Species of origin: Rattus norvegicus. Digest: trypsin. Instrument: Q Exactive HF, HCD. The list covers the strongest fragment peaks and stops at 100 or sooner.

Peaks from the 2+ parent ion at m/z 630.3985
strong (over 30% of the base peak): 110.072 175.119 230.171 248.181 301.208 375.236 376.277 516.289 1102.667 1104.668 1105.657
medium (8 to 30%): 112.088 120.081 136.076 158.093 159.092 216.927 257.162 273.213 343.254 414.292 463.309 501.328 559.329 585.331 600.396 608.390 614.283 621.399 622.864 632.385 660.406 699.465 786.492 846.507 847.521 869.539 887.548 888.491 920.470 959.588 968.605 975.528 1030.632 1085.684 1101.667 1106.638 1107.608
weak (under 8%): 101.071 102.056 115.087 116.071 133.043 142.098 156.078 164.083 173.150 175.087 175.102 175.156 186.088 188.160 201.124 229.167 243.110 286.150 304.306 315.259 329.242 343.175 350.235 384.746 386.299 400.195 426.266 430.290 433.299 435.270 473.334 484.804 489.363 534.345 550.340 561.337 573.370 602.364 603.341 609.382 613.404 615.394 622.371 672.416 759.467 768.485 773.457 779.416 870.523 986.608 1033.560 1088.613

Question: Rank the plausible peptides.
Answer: [+229.1629]-ALSVVSTVVR
Posterior probability: 99%
Lower-ranked matches: none in contention

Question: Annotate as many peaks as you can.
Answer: y1 175.119, y5 561.337, y6 660.406, y7 759.467, y8 846.507, y9 959.588, b1 301.208, b2 414.292, b3 501.328, b4 600.396, b5 699.465, b6 786.492, b7 887.548, b8 986.608, b9 1085.684, y1-NH3 158.093, y2-NH3 257.162, b6-H2O 768.485, b7-H2O 869.539, b8-H2O 968.605, a1 273.213, a2 386.299, a3 473.334, precursor-H2O++ 621.399, imm(R-NH3) 112.088, intact tag 230.171

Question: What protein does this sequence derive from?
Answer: RCR-type E3 ubiquitin transferase (Mycbp2, A0A8I6A2N3), residues 2022 to 2031 (not unique: other genes encoding it, 1).

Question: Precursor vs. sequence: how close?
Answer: Against the calculated m/z of 630.3979, the error is +1.0 ppm.

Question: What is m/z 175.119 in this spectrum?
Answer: The ion y1 gives the peak at m/z 175.119; it corresponds to the last residue (R), charge 1+.